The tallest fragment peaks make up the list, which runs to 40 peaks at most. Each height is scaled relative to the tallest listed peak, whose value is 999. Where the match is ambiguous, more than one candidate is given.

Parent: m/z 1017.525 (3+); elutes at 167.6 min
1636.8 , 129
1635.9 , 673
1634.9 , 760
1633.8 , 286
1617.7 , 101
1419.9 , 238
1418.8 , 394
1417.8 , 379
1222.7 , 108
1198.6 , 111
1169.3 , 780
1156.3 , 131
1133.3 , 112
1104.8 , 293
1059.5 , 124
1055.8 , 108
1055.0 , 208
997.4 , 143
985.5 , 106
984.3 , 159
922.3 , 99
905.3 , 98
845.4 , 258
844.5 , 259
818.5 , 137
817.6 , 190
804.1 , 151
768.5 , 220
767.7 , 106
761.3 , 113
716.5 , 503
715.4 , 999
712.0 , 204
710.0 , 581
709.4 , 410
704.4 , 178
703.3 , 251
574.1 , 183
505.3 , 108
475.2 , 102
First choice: EVGIEFMDLYSHLVPVYDVEPLEK(+229.16) (prob. 0.90)
Elemental formula: C139[13C]4H217N28[15N]O42S; Theoretical neutral mass: 3049.5561 Da; Neutral mass: 3049.553 Da
Fragment matches: {"y2": 505.3, "y4": 715.4, "y5": 844.5, "y10": 1417.8, "y10++": 709.4, "b13++": 767.7, "b14": 1633.8, "b14++": 817.6, "b17++": 997.4, "b18++": 1055.0, "y4 M+1": 716.5, "y10 M+1": 1418.8}

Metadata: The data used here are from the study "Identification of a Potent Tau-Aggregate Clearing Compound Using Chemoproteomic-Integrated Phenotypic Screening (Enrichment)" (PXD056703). Species sampled: Homo sapiens. Conditions of this sample: strain: SH-SY5Y; material: cell lysate; extract: streptavidin enrichment of probe-labelled proteins. The protease here was trypsin. The peptide ions were fragmented by CID; the mass spectrometer was Orbitrap Fusion Lumos. Expect fragment mass errors of up to 0.5 m/z.